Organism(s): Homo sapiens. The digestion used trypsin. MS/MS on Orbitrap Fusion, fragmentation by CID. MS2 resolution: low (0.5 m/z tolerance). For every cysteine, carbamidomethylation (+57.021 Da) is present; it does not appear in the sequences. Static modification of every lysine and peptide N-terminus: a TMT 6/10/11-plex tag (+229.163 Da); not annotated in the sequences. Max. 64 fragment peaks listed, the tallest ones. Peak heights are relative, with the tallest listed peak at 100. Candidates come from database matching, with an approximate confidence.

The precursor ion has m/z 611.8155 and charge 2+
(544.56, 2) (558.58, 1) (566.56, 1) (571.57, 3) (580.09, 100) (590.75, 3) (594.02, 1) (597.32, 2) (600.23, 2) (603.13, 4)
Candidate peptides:
1. LMNQM(ox)NAR (30%)
2. LM(ox)NQMNAR (30%)
The site of the modification is ambiguous.
Measured neutral mass: 1221.616 Da
Assignments (top candidate): nothing assigned